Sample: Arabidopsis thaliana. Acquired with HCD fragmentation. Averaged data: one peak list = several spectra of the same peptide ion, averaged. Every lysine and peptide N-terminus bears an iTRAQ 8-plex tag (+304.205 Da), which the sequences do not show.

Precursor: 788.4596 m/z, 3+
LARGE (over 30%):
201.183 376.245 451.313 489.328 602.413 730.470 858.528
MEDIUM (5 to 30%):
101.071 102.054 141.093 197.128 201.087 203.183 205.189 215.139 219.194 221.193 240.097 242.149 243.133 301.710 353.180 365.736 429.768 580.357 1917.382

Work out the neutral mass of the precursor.
In daltons, 2362.357, from (m/z − 1.00728) × 3.

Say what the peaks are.
y1 = 451.313 | y2 = 580.357 | b1 = 376.245 | b2 = 489.328 | b3 = 602.413 | b4 = 730.470 | b5 = 858.528 | internal EA = 201.087 | internal LE-CO = 215.139 | internal LQ = 242.149 | internal LE = 243.133 | imm. Q = 101.071 | imm. E = 102.054

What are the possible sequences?
ALLQQLEAELEQLEK
Conf.: 99%

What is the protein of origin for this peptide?
Probable cytosolic oligopeptidase A (CYOP, Q949P2), residues 35 to 49.